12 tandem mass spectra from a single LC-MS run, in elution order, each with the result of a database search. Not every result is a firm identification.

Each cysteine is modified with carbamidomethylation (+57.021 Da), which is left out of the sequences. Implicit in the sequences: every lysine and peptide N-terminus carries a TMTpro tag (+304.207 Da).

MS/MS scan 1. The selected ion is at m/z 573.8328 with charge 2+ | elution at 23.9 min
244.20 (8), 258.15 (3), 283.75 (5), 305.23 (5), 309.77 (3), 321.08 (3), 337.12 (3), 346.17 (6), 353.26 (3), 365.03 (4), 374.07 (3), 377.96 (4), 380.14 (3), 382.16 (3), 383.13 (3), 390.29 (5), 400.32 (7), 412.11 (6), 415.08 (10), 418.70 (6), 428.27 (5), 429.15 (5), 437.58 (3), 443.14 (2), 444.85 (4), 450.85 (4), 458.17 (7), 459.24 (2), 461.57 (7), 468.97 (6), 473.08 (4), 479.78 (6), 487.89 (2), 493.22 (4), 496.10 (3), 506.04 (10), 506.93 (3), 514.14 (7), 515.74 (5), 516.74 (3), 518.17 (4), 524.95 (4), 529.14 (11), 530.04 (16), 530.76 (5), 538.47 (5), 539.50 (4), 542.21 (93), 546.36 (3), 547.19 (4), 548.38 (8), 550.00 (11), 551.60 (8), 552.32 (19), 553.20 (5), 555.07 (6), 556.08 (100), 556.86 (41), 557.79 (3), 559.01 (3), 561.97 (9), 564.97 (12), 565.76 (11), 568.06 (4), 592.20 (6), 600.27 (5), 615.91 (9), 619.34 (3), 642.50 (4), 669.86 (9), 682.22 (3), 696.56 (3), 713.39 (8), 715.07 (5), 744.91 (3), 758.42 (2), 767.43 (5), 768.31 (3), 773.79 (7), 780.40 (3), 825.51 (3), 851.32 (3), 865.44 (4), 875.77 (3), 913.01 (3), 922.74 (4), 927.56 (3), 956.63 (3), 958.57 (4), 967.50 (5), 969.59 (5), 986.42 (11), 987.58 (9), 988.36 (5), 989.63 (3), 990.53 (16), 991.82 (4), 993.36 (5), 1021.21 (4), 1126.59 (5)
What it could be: no confident match

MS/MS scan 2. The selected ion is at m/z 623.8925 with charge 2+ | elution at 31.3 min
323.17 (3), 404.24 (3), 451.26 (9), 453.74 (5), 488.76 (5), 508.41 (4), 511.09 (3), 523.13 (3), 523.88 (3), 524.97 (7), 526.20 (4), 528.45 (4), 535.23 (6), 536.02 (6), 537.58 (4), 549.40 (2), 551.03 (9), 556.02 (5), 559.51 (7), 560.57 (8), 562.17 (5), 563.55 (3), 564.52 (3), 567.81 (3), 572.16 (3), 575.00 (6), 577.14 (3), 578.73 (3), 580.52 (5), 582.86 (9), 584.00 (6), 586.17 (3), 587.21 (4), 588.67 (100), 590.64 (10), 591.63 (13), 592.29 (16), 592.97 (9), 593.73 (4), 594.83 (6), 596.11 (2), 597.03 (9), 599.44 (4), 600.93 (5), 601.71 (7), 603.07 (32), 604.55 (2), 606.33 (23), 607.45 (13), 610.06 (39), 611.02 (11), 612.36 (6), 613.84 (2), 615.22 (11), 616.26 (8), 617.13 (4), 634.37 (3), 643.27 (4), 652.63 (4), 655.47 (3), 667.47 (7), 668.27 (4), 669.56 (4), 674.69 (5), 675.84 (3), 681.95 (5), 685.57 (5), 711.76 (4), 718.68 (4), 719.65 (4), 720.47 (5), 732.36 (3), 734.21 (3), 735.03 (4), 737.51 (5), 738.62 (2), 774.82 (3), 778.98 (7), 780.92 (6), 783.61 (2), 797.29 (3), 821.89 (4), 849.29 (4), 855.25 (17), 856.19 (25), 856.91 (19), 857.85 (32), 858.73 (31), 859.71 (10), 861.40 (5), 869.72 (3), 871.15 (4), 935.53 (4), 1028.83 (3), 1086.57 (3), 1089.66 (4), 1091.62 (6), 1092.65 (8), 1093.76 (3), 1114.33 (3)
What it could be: unknown

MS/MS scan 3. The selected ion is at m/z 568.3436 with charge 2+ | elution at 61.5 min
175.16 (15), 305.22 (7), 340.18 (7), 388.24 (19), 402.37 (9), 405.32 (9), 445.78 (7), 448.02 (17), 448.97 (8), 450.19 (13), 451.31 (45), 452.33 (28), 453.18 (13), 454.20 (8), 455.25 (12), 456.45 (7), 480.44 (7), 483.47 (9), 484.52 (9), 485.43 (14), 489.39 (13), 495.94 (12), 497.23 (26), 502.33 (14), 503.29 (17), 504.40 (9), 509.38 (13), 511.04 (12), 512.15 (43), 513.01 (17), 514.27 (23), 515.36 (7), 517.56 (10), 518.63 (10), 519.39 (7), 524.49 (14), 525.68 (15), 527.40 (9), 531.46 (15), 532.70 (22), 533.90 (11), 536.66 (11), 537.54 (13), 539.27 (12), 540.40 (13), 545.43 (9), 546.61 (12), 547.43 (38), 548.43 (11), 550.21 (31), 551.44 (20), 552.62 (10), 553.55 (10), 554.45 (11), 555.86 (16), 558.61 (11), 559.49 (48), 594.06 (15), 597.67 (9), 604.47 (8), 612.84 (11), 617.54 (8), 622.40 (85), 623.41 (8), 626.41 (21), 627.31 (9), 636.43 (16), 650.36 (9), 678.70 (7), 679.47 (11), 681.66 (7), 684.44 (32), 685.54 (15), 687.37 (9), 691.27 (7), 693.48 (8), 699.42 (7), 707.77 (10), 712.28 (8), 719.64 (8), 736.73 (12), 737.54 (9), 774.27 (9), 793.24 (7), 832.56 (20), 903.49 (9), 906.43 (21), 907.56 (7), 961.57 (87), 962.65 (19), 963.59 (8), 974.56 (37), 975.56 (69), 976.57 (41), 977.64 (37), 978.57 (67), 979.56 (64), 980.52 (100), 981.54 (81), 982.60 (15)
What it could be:
1) FGIPIER, 50%
2) FGLPLER, 20%
These differ only by I and L, which have the same mass.
Explained peaks for the leading candidate: 175.16 y_1, 305.22 y_5-H2O^2, 452.33 b_1, 509.38 b_2, 514.27 y_4, 515.36 y_4 M+1, 559.49 prec-H2O^2, 604.47 b_3-H2O, 622.40 b_3, 623.41 b_3 M+1, 684.44 y_6, 685.54 y_6 M+1, 719.64 b_4, 832.56 b_5, 961.57 b_6, 962.65 b_6 M+1

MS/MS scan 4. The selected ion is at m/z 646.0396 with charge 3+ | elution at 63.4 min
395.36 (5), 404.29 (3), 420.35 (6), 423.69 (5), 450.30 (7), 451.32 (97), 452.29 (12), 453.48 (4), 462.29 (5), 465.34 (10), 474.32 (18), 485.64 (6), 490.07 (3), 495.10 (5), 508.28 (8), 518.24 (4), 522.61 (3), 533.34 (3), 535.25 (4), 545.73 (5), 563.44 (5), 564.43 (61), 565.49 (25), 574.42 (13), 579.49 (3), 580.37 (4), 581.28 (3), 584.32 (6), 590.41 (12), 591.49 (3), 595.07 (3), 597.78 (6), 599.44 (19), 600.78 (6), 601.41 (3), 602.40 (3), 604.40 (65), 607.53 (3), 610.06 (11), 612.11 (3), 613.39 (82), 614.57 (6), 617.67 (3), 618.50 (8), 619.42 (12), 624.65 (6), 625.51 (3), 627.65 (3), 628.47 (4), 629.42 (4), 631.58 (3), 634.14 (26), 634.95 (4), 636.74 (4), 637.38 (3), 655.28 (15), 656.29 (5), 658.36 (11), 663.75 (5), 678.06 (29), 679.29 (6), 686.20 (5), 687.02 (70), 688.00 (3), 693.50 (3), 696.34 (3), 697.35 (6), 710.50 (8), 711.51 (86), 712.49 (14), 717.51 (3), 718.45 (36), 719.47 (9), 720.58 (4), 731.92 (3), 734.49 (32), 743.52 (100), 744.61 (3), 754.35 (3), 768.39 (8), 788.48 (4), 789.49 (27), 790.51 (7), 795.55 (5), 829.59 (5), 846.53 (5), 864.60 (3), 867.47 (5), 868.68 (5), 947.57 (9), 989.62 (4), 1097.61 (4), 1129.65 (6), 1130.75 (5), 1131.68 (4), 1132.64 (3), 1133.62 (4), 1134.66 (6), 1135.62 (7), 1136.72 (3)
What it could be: no confident match

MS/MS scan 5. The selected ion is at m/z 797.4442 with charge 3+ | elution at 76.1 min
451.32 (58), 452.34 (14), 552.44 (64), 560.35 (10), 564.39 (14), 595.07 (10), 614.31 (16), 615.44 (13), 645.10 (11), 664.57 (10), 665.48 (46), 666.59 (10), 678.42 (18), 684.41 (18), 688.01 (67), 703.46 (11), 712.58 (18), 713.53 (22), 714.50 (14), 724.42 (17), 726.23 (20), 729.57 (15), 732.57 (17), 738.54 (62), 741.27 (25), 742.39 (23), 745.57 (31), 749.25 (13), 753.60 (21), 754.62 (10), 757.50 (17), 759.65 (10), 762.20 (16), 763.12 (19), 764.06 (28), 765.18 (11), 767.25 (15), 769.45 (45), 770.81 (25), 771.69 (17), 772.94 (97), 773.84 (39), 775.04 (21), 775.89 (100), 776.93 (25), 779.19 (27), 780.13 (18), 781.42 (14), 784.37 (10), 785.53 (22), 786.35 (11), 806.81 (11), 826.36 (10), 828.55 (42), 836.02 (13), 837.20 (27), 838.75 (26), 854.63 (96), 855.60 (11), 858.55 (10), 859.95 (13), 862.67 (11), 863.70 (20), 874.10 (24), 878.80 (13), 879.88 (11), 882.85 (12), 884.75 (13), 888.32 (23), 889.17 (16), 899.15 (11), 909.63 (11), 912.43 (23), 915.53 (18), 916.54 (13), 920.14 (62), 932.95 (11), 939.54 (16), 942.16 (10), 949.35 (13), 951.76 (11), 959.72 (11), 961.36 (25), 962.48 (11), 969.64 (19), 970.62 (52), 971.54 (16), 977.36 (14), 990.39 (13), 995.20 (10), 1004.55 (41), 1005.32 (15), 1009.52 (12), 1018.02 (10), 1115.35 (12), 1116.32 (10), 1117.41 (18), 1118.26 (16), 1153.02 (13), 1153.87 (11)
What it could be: no confident match

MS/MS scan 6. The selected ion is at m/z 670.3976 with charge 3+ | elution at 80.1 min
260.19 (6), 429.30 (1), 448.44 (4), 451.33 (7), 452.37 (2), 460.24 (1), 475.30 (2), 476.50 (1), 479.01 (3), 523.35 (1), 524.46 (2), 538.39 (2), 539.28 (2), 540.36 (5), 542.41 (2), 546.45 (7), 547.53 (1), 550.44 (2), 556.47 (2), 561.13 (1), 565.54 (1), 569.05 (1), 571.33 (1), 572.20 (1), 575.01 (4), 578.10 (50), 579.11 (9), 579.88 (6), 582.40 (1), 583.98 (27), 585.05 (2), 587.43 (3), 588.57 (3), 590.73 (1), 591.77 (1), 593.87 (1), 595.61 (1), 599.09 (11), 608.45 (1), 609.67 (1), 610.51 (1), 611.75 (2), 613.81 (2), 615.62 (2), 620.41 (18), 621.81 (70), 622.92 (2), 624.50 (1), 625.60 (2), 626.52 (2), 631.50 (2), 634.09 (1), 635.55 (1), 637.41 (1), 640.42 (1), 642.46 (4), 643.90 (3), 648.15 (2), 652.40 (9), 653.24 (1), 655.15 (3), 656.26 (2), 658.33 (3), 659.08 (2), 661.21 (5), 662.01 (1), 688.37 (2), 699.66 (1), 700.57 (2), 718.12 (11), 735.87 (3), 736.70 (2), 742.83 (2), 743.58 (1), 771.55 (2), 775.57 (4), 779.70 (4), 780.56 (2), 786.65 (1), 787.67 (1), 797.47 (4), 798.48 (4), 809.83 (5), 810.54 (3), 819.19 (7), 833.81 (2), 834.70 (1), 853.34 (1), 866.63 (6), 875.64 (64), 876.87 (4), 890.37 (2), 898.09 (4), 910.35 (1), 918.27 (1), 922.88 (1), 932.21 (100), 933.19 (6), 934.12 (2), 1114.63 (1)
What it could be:
1) SAKPETVIDSLLQ, 90%
Backbone bonds with an ion: 7 of 12; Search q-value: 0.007; Order not shown by the fragments: S1-K3, P4-V7
Explained peaks: 260.19 y_2, 448.44 b_3^2, 652.40 b_7-H2O^2, 688.37 y_6, 718.12 b_8^2, 775.57 b_9^2, 819.19 b_10^2, 875.64 b_11^2, 932.21 b_12^2

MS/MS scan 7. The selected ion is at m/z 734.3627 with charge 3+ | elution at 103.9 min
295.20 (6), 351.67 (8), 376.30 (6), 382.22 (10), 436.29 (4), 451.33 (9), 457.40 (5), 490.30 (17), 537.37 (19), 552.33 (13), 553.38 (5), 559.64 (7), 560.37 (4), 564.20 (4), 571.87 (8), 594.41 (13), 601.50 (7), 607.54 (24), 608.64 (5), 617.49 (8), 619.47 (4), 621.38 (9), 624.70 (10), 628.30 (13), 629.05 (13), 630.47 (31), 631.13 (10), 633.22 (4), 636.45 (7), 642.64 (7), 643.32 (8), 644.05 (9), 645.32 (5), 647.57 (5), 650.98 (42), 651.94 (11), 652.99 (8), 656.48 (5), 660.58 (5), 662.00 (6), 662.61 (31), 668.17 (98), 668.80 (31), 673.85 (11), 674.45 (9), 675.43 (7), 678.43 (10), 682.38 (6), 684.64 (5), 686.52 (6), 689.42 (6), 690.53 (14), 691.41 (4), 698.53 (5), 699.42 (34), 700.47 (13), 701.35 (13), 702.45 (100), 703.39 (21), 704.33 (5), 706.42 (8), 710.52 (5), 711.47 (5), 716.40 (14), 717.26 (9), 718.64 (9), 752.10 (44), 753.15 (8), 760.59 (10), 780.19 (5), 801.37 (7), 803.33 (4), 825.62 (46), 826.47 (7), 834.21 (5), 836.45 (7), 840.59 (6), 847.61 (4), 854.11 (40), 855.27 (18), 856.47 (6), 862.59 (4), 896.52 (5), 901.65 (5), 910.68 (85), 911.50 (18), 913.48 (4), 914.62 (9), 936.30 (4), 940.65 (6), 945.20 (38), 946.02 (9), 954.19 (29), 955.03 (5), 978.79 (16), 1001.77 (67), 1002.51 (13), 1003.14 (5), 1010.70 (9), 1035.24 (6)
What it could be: unidentified

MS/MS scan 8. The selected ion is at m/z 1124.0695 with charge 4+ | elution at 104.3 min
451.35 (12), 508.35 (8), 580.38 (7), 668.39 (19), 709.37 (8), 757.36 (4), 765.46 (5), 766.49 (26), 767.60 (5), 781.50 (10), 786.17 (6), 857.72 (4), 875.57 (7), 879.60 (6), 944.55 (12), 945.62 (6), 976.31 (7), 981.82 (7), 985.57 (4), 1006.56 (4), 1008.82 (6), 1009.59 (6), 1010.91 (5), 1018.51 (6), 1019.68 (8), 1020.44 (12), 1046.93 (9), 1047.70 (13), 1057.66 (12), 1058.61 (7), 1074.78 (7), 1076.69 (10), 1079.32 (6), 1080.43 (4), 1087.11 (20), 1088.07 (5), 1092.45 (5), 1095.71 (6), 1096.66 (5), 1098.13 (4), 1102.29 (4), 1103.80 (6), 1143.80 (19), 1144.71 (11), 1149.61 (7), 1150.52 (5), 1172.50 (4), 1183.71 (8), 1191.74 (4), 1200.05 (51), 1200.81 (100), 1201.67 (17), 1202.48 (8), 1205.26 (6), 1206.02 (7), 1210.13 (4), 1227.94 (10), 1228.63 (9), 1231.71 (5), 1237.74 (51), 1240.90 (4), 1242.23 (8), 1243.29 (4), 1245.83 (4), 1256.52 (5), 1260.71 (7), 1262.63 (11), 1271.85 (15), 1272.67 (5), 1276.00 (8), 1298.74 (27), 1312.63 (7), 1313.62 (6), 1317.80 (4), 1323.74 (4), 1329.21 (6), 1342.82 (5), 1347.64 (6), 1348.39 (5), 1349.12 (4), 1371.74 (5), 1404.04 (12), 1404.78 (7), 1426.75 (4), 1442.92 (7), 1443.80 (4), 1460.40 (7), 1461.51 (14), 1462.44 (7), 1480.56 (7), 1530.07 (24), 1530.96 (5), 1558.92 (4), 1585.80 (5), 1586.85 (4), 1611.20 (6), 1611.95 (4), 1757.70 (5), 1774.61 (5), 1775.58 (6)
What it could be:
1) LTLACGGVALNSFDDLSPDCLGHAGLVYEYTLGEEK, 99%
Backbone bonds with an ion: 12 of 35; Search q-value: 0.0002; Order not shown by the fragments: L1-V8, A9-L10, N11-L16, P18-L21, G22-V27, Y28-E29, Y30-T31
Explained peaks: 451.35 y_1, 580.38 y_2, 709.37 y_3, 766.49 y_4, 767.60 y_4 M+1, 879.60 y_5, 985.57 y_15^2, 1076.69 b_8, 1143.80 y_7, 1144.71 y_7 M+1, 1227.94 y_19^2, 1260.71 b_10, 1262.63 b_21^2 or y_20-H2O^2, 1271.85 y_20^2, 1530.07 b_27^2

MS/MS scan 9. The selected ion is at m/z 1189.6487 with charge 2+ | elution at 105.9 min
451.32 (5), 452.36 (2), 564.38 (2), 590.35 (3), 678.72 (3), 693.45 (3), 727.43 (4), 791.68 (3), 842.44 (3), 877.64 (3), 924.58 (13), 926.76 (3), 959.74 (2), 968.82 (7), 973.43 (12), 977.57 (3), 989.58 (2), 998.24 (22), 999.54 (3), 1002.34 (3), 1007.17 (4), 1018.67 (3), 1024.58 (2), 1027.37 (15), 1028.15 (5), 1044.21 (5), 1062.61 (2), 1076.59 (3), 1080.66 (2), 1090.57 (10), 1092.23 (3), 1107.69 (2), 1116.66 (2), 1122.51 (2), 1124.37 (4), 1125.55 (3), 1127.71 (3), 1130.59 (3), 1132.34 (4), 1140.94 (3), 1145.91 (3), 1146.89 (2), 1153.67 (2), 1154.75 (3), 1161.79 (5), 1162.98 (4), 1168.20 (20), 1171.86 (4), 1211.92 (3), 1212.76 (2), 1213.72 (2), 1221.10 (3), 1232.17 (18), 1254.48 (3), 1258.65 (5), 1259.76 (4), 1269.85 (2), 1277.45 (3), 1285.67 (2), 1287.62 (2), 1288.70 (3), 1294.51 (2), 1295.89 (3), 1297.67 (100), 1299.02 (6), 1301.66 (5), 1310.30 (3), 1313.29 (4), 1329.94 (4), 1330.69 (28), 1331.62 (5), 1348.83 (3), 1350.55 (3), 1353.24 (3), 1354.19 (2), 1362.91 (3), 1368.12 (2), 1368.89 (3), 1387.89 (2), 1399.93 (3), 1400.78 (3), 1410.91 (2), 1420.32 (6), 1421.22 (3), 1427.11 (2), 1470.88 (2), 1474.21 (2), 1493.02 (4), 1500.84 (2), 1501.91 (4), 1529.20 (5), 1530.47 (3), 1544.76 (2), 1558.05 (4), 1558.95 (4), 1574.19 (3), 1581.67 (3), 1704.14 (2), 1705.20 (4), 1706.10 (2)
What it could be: unassigned

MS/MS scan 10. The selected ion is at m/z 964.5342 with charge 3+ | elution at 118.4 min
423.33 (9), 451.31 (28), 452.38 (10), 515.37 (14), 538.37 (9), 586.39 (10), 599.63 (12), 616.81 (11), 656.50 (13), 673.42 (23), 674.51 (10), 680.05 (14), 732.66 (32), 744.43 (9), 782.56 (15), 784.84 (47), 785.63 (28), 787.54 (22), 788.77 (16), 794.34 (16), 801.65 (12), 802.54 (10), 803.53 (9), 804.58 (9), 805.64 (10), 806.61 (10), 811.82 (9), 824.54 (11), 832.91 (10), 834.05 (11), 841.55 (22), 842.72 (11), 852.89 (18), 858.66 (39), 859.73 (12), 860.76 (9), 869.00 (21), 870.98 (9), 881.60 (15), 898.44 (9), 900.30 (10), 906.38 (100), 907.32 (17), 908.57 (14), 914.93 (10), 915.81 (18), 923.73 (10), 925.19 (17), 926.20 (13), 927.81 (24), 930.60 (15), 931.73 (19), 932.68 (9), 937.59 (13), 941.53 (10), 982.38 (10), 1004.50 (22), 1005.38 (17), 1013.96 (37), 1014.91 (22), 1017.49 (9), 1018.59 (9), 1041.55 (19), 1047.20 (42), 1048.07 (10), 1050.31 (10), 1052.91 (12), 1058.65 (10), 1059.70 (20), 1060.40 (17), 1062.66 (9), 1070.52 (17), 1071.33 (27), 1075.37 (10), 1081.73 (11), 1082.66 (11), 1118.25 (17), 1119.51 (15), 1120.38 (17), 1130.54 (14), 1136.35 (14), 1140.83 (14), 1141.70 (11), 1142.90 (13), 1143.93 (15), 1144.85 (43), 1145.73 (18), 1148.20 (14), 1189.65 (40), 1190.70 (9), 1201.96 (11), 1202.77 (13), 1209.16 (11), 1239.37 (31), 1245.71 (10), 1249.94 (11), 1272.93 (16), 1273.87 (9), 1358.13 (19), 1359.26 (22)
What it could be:
1) IVVQGEPGDEFFIILEGSAAVLQR, 60%
Explained peaks: 515.37 y_4, 586.39 y_5, 744.43 y_7 or b_4, 782.56 y_14^2, 801.65 b_5 or y_8, 925.19 b_14^2, 930.60 b_6 or y_9, 1118.25 b_18^2, 1144.85 b_19-H2O^2, 1359.26 b_23^2

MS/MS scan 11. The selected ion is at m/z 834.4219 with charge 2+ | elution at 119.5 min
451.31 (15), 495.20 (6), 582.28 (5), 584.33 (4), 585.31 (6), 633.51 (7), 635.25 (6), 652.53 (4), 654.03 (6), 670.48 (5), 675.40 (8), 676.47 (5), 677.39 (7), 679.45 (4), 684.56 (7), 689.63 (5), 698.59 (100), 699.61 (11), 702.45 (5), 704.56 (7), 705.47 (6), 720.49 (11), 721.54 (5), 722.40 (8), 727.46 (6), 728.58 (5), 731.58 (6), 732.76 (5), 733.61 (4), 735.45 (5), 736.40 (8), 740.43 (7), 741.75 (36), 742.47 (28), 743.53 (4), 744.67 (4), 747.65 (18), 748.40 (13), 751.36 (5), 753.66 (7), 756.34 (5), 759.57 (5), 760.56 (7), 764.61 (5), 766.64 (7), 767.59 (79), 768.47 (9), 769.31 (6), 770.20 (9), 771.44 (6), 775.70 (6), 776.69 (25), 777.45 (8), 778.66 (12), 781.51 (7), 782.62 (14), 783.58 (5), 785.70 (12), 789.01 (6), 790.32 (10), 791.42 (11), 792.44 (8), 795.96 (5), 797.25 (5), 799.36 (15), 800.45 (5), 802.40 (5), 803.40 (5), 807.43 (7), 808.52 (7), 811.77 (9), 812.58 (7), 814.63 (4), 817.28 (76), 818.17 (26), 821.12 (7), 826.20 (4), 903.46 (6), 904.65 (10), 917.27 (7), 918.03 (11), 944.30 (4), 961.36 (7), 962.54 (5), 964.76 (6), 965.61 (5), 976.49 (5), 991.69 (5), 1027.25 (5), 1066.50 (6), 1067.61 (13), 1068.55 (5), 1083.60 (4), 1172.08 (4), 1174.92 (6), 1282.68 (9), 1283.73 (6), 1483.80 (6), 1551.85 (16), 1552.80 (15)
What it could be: no peptide assigned

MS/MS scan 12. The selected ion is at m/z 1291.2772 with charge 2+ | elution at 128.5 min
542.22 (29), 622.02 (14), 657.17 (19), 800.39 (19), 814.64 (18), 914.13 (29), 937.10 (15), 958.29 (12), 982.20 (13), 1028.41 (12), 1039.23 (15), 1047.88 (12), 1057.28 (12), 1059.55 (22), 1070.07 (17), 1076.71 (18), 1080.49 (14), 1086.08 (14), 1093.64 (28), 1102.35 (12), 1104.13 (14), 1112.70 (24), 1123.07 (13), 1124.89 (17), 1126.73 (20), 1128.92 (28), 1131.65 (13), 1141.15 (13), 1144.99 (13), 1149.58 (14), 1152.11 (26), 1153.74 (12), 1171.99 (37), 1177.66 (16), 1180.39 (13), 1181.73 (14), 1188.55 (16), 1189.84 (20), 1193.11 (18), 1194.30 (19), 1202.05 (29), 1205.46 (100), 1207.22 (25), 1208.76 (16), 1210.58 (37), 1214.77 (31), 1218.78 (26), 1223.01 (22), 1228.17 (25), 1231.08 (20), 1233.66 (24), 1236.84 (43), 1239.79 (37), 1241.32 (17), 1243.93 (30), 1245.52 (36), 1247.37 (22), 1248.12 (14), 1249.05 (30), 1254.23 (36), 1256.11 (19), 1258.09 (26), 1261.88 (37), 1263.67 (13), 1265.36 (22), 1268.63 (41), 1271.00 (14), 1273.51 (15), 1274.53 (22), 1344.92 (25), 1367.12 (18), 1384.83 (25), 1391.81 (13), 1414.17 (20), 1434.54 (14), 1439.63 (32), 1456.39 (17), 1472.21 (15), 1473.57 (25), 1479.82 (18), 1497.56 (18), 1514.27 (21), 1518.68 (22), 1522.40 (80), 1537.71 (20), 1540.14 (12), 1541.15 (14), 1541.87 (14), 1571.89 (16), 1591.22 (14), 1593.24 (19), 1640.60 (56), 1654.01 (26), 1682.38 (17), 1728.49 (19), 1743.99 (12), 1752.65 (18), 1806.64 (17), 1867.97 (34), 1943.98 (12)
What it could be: not identified

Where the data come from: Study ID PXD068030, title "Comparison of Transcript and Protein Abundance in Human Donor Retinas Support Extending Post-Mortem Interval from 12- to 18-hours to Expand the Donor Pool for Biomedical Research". organism=Homo sapiens. The sample: material: retina (macular punch inferior to fovea); mixed in multiplex: post-mortem interval 12 h and 18 h, 7 donors; fraction: high pH fraction 29% acetonitrile. Protein digestion was performed with trypsin. Instrument used: Orbitrap Eclipse. Fragmentation used: CID. Fragments were measured at unit resolution, so match them within 0.5 m/z.